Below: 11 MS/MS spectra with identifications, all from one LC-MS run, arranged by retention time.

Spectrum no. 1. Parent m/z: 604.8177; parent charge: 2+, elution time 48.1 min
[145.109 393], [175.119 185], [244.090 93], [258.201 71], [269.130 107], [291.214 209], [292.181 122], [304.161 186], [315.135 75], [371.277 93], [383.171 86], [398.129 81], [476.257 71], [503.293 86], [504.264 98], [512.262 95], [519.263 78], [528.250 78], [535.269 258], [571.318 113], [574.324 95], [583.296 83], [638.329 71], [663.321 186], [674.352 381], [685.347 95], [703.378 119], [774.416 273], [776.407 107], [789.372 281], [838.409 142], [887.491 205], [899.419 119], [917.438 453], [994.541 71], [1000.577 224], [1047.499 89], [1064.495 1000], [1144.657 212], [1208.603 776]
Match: [iTRAQ4plex]-FQDAGLEER
P(correct): 90%
Explained intensity: 46%
Peak assignments:
[145.109 393] = whole tag, [175.119 185] = y1, [244.090 93] = ?, [258.201 71] = ?, [269.130 107] = ?, [291.214 209] = ?, [292.181 122] = b1, [304.161 186] = y2, [315.135 75] = ?, [371.277 93] = ?, [383.171 86] = ?, [398.129 81] = ?, [476.257 71] = ?, [503.293 86] = ?, [504.264 98] = ?, [512.262 95] = ?, [519.263 78] = ?, [528.250 78] = ?, [535.269 258] = b3, [571.318 113] = ?, [574.324 95] = ?, [583.296 83] = ?, [638.329 71] = ?, [663.321 186] = b5, [674.352 381] = y6, [685.347 95] = ?, [703.378 119] = ?, [774.416 273] = ?, [776.407 107] = b6, [789.372 281] = y7, [838.409 142] = ?, [887.491 205] = ?, [899.419 119] = y8-H2O, [917.438 453] = y8, [994.541 71] = ?, [1000.577 224] = ?, [1047.499 89] = ?, [1064.495 1000] = ?, [1144.657 212] = ?, [1208.603 776] = p

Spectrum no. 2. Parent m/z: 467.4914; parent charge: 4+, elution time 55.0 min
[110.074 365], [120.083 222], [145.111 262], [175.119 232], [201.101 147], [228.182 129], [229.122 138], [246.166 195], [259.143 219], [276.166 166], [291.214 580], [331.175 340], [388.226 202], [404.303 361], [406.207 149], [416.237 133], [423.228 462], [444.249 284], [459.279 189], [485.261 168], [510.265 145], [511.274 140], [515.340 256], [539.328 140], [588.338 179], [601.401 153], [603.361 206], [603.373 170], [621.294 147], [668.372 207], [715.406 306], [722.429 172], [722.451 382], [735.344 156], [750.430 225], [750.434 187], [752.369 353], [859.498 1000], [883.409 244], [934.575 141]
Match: [iTRAQ4plex]-ADK[iTRAQ4plex]FHPMNQSFTR
P(correct): 99%
Explained intensity: 42%
Peak assignments:
[110.074 365] = imm(H), [120.083 222] = imm(F), [145.111 262] = whole tag, [175.119 232] = y1, [201.101 147] = ?, [228.182 129] = ?, [229.122 138] = ?, [246.166 195] = ?, [259.143 219] = y2-NH3, [276.166 166] = y2, [291.214 580] = ?, [331.175 340] = b2, [388.226 202] = ?, [404.303 361] = ?, [406.207 149] = y3-NH3, [416.237 133] = ?, [423.228 462] = y3, [444.249 284] = b5^2+, [459.279 189] = ?, [485.261 168] = ?, [510.265 145] = y4, [511.274 140] = ?, [515.340 256] = ?, [539.328 140] = ?, [588.338 179] = ?, [601.401 153] = ?, [603.361 206] = ?, [603.373 170] = b3, [621.294 147] = y5-NH3, [668.372 207] = ?, [715.406 306] = ?, [722.429 172] = ?, [722.451 382] = ?, [735.344 156] = y6-NH3, [750.430 225] = ?, [750.434 187] = b4, [752.369 353] = y6, [859.498 1000] = ?, [883.409 244] = y7, [934.575 141] = ?

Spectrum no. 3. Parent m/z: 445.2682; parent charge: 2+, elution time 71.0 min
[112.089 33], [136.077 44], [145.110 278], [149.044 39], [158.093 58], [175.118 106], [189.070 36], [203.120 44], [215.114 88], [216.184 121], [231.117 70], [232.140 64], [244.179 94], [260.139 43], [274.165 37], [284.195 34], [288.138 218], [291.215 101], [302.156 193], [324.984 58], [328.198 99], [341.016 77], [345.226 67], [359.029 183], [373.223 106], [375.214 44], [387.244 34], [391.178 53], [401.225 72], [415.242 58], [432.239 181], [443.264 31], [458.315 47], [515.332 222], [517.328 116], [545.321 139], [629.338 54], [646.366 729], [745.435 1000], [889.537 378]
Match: [iTRAQ4plex]-VMGLIGR
P(correct): 99%
Explained intensity: 57%
Peak assignments:
[112.089 33] = ?, [136.077 44] = ?, [145.110 278] = whole tag, [149.044 39] = ?, [158.093 58] = y1-NH3, [175.118 106] = y1, [189.070 36] = ?, [203.120 44] = ?, [215.114 88] = y2-NH3, [216.184 121] = a1, [231.117 70] = ?, [232.140 64] = y2, [244.179 94] = b1, [260.139 43] = ?, [274.165 37] = ?, [284.195 34] = int(GLI), [288.138 218] = ?, [291.215 101] = ?, [302.156 193] = int(MGL), [324.984 58] = ?, [328.198 99] = y3-NH3, [341.016 77] = ?, [345.226 67] = y3, [359.029 183] = ?, [373.223 106] = ?, [375.214 44] = b2, [387.244 34] = ?, [391.178 53] = ?, [401.225 72] = ?, [415.242 58] = ?, [432.239 181] = b3, [443.264 31] = ?, [458.315 47] = y4, [515.332 222] = y5, [517.328 116] = a4, [545.321 139] = b4, [629.338 54] = y6-NH3, [646.366 729] = y6, [745.435 1000] = ?, [889.537 378] = p

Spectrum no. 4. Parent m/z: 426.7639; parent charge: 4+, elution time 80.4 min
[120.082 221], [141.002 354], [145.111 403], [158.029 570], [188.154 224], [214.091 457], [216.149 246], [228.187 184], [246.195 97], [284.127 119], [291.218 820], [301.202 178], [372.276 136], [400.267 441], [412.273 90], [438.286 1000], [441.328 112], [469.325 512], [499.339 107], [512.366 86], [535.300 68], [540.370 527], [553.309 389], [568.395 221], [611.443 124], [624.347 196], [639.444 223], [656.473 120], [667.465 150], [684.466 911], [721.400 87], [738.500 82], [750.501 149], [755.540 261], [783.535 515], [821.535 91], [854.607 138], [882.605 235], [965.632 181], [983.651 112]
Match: [iTRAQ4plex]-APVK[iTRAQ4plex]VVTPADFK[iTRAQ4plex]
P(correct): 99%
Explained intensity: 66%
Peak assignments:
[120.082 221] = imm(F), [141.002 354] = ?, [145.111 403] = whole tag, [158.029 570] = ?, [188.154 224] = a1, [214.091 457] = ?, [216.149 246] = b1, [228.187 184] = ?, [246.195 97] = ?, [284.127 119] = int(PAD), [291.218 820] = y1, [301.202 178] = ?, [372.276 136] = int(VK[iTRAQ4plex]), [400.267 441] = ?, [412.273 90] = b3, [438.286 1000] = y2, [441.328 112] = ?, [469.325 512] = int(PVK[iTRAQ4plex]), [499.339 107] = ?, [512.366 86] = ?, [535.300 68] = y3-H2O, [540.370 527] = ?, [553.309 389] = y3, [568.395 221] = int(PVK[iTRAQ4plex]V), [611.443 124] = ?, [624.347 196] = y4, [639.444 223] = ?, [656.473 120] = a4, [667.465 150] = int(PVK[iTRAQ4plex]VV), [684.466 911] = b4, [721.400 87] = y5, [738.500 82] = ?, [750.501 149] = ?, [755.540 261] = a5, [783.535 515] = b5, [821.535 91] = ?, [854.607 138] = a6, [882.605 235] = b6, [965.632 181] = b7-H2O, [983.651 112] = b7

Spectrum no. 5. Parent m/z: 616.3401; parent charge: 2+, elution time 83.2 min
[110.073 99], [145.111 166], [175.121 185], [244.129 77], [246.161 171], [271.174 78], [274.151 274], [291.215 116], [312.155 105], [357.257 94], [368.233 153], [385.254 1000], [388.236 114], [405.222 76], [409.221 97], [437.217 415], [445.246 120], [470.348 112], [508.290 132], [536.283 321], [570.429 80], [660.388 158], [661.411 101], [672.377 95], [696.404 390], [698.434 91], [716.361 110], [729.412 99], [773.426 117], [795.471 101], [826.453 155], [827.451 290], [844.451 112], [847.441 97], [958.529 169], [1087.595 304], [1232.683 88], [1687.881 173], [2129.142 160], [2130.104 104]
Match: [iTRAQ4plex]-EYVPVDPLR
P(correct): 99%
Explained intensity: 56%
Peak assignments:
[110.073 99] = ?, [145.111 166] = whole tag, [175.121 185] = y1, [244.129 77] = ?, [246.161 171] = a1, [271.174 78] = y2-NH3, [274.151 274] = b1, [291.215 116] = ?, [312.155 105] = int(PVD), [357.257 94] = ?, [368.233 153] = y3-NH3, [385.254 1000] = y3, [388.236 114] = ?, [405.222 76] = ?, [409.221 97] = a2, [437.217 415] = b2, [445.246 120] = ?, [470.348 112] = ?, [508.290 132] = a3, [536.283 321] = b3, [570.429 80] = ?, [660.388 158] = ?, [661.411 101] = ?, [672.377 95] = ?, [696.404 390] = y6, [698.434 91] = ?, [716.361 110] = ?, [729.412 99] = ?, [773.426 117] = ?, [795.471 101] = y7, [826.453 155] = ?, [827.451 290] = ?, [844.451 112] = ?, [847.441 97] = b6, [958.529 169] = y8, [1087.595 304] = ?, [1232.683 88] = ?, [1687.881 173] = ?, [2129.142 160] = ?, [2130.104 104] = ?

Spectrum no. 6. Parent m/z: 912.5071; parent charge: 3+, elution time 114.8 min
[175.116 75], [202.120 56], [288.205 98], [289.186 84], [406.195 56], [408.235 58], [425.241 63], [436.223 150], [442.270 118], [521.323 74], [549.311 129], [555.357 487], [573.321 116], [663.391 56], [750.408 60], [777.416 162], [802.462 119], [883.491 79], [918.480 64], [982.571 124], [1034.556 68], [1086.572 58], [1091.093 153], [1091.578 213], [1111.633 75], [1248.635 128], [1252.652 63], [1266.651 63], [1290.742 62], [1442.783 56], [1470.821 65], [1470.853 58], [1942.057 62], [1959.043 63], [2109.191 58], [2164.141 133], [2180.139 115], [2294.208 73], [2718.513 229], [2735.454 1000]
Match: [iTRAQ4plex]-GSFLIDREGIVRHEVVNDLPLGR
P(correct): 90%
Explained intensity: 45%
Peak assignments:
[175.116 75] = y1, [202.120 56] = ?, [288.205 98] = ?, [289.186 84] = ?, [406.195 56] = ?, [408.235 58] = a3, [425.241 63] = y4-NH3, [436.223 150] = b3, [442.270 118] = y4, [521.323 74] = ?, [549.311 129] = b4, [555.357 487] = y5, [573.321 116] = ?, [663.391 56] = ?, [750.408 60] = ?, [777.416 162] = b6, [802.462 119] = ?, [883.491 79] = y8, [918.480 64] = b15-NH3^2+, [982.571 124] = y9, [1034.556 68] = ?, [1086.572 58] = ?, [1091.093 153] = b18^2+, [1091.578 213] = ?, [1111.633 75] = y10, [1248.635 128] = y11, [1252.652 63] = ?, [1266.651 63] = ?, [1290.742 62] = ?, [1442.783 56] = ?, [1470.821 65] = b12-NH3, [1470.853 58] = ?, [1942.057 62] = y17-NH3, [1959.043 63] = y17, [2109.191 58] = ?, [2164.141 133] = b18-NH3, [2180.139 115] = ?, [2294.208 73] = b19, [2718.513 229] = ?, [2735.454 1000] = ?

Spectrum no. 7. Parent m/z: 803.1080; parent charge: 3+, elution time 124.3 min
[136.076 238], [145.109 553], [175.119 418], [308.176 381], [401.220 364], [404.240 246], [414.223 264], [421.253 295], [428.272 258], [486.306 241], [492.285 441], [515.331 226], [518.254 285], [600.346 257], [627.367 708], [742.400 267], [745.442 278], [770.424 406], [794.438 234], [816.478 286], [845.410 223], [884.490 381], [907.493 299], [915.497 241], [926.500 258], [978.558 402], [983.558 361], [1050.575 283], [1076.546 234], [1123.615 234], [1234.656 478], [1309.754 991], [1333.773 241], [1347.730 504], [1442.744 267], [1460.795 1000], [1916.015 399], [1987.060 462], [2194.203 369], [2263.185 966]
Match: [iTRAQ4plex]-YLAYSLGADGIRVNAVSAGPIR
P(correct): 90%
Explained intensity: 38%
Peak assignments:
[136.076 238] = imm(Y), [145.109 553] = whole tag, [175.119 418] = y1, [308.176 381] = b1, [401.220 364] = ?, [404.240 246] = ?, [414.223 264] = ?, [421.253 295] = b2, [428.272 258] = ?, [486.306 241] = ?, [492.285 441] = b3, [515.331 226] = ?, [518.254 285] = ?, [600.346 257] = y6, [627.367 708] = ?, [742.400 267] = b5, [745.442 278] = ?, [770.424 406] = ?, [794.438 234] = ?, [816.478 286] = ?, [845.410 223] = ?, [884.490 381] = y9, [907.493 299] = ?, [915.497 241] = ?, [926.500 258] = ?, [978.558 402] = ?, [983.558 361] = y10, [1050.575 283] = y21^2+, [1076.546 234] = ?, [1123.615 234] = ?, [1234.656 478] = ?, [1309.754 991] = y13, [1333.773 241] = ?, [1347.730 504] = ?, [1442.744 267] = ?, [1460.795 1000] = ?, [1916.015 399] = y19, [1987.060 462] = y20, [2194.203 369] = ?, [2263.185 966] = ?

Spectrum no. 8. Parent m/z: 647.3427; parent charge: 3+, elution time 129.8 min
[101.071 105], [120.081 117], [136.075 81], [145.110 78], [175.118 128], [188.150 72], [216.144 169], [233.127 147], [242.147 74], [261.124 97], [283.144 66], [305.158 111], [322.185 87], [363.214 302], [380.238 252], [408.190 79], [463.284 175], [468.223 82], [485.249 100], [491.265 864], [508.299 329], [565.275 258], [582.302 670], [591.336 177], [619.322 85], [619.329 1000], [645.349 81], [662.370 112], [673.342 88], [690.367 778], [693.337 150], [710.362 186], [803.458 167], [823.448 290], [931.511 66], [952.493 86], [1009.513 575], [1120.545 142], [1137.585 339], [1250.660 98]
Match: [iTRAQ4plex]-AFQQALQGELQPYFR
P(correct): 99%
Explained intensity: 91%
Peak assignments:
[101.071 105] = imm(Q), [120.081 117] = imm(F), [136.075 81] = imm(Y), [145.110 78] = whole tag, [175.118 128] = y1, [188.150 72] = a1, [216.144 169] = b1, [233.127 147] = int(PY-CO), [242.147 74] = ?, [261.124 97] = int(PY), [283.144 66] = y4-NH3^2+, [305.158 111] = y2-NH3, [322.185 87] = y2, [363.214 302] = b2, [380.238 252] = ?, [408.190 79] = int(PYF), [463.284 175] = a3, [468.223 82] = y3-NH3, [485.249 100] = y3, [491.265 864] = b3, [508.299 329] = ?, [565.275 258] = y4-NH3, [582.302 670] = y4, [591.336 177] = a4, [619.322 85] = ?, [619.329 1000] = b4, [645.349 81] = ?, [662.370 112] = a5, [673.342 88] = b5-NH3, [690.367 778] = b5, [693.337 150] = y5-NH3, [710.362 186] = y5, [803.458 167] = b6, [823.448 290] = y6, [931.511 66] = b7, [952.493 86] = y7, [1009.513 575] = y8, [1120.545 142] = y9-NH3, [1137.585 339] = y9, [1250.660 98] = y10

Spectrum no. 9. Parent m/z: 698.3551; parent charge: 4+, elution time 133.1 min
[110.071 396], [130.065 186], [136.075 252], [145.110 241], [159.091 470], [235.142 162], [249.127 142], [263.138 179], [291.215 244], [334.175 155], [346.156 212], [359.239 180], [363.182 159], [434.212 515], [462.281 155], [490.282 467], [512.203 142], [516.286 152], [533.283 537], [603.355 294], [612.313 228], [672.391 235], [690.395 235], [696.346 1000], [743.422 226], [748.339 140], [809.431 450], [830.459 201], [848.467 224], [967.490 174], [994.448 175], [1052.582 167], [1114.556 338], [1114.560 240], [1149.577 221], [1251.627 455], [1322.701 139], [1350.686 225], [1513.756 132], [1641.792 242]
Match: [iTRAQ4plex]-ITMLSASHEHVYQPGWLYVAMGR
P(correct): 99%
Explained intensity: 82%
Peak assignments:
[110.071 396] = imm(H), [130.065 186] = ?, [136.075 252] = imm(Y), [145.110 241] = whole tag, [159.091 470] = imm(W), [235.142 162] = int(VY-CO), [249.127 142] = ?, [263.138 179] = int(VY), [291.215 244] = ?, [334.175 155] = int(YVA), [346.156 212] = y3-NH3, [359.239 180] = b2, [363.182 159] = y3, [434.212 515] = y4, [462.281 155] = a3, [490.282 467] = b3, [512.203 142] = ?, [516.286 152] = ?, [533.283 537] = y5, [603.355 294] = b4, [612.313 228] = ?, [672.391 235] = b5-H2O, [690.395 235] = b5, [696.346 1000] = y6, [743.422 226] = b6-H2O, [748.339 140] = ?, [809.431 450] = y7, [830.459 201] = b7-H2O, [848.467 224] = b7, [967.490 174] = b8-H2O, [994.448 175] = ?, [1052.582 167] = ?, [1114.556 338] = ?, [1114.560 240] = b9, [1149.577 221] = y10, [1251.627 455] = b10, [1322.701 139] = a11, [1350.686 225] = b11, [1513.756 132] = b12, [1641.792 242] = b13

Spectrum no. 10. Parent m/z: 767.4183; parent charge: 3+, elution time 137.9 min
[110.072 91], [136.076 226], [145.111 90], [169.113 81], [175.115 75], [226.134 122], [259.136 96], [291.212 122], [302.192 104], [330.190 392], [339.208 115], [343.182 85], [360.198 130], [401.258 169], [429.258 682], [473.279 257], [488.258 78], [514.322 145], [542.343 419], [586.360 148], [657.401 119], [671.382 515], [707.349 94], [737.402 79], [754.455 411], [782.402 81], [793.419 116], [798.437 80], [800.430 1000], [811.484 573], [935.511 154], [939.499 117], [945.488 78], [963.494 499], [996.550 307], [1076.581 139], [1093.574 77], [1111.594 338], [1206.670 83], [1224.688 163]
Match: [iTRAQ4plex]-GQVLEEYILDGQGPALIQGR
P(correct): 99%
Explained intensity: 81%
Peak assignments:
[110.072 91] = ?, [136.076 226] = imm(Y), [145.111 90] = whole tag, [169.113 81] = ?, [175.115 75] = ?, [226.134 122] = ?, [259.136 96] = ?, [291.212 122] = ?, [302.192 104] = a2, [330.190 392] = b2, [339.208 115] = ?, [343.182 85] = ?, [360.198 130] = y3, [401.258 169] = a3, [429.258 682] = b3, [473.279 257] = y4, [488.258 78] = ?, [514.322 145] = ?, [542.343 419] = b4, [586.360 148] = y5, [657.401 119] = y6, [671.382 515] = b5, [707.349 94] = ?, [737.402 79] = ?, [754.455 411] = y7, [782.402 81] = b6-H2O, [793.419 116] = ?, [798.437 80] = ?, [800.430 1000] = b6, [811.484 573] = y8, [935.511 154] = ?, [939.499 117] = ?, [945.488 78] = b7-H2O, [963.494 499] = b7, [996.550 307] = y10, [1076.581 139] = b8, [1093.574 77] = y11-H2O, [1111.594 338] = y11, [1206.670 83] = y12-H2O, [1224.688 163] = y12

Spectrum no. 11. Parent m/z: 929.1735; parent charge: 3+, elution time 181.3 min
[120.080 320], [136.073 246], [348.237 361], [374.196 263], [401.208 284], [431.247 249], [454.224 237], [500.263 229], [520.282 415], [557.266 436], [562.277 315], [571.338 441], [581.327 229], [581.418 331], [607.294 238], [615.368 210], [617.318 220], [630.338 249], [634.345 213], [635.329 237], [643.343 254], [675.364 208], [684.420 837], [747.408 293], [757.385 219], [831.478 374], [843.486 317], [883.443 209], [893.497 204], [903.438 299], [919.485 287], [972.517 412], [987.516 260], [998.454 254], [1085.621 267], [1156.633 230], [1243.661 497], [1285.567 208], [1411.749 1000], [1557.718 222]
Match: [iTRAQ4plex]-QQIGIFSQAGSLPASALEEVIQQAR
P(correct): 90%
Explained intensity: 34%
Peak assignments:
[120.080 320] = imm(F), [136.073 246] = ?, [348.237 361] = ?, [374.196 263] = ?, [401.208 284] = ?, [431.247 249] = ?, [454.224 237] = ?, [500.263 229] = ?, [520.282 415] = ?, [557.266 436] = ?, [562.277 315] = ?, [571.338 441] = b4, [581.327 229] = ?, [581.418 331] = ?, [607.294 238] = ?, [615.368 210] = y5, [617.318 220] = ?, [630.338 249] = ?, [634.345 213] = ?, [635.329 237] = ?, [643.343 254] = ?, [675.364 208] = ?, [684.420 837] = b5, [747.408 293] = ?, [757.385 219] = ?, [831.478 374] = b6, [843.486 317] = ?, [883.443 209] = ?, [893.497 204] = ?, [903.438 299] = ?, [919.485 287] = ?, [972.517 412] = y8, [987.516 260] = ?, [998.454 254] = ?, [1085.621 267] = ?, [1156.633 230] = y10, [1243.661 497] = y11, [1285.567 208] = ?, [1411.749 1000] = y13, [1557.718 222] = ?

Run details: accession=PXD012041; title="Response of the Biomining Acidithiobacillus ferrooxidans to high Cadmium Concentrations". Species sampled: Acidithiobacillus ferrooxidans ATCC 53993. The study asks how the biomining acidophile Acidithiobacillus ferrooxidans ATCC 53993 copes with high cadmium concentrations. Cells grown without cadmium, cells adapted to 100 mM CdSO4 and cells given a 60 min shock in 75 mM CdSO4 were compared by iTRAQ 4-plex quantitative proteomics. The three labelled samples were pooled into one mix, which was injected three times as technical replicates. Recorded for this sample: strain: ATCC 53993; material: cells; itraq mix: control (114), adapted to 100 mM CdSO4 (115), 60 min shock in 75 mM CdSO4 (116). Proteins were proteolysed with trypsin. The data come from TripleTOF 5600.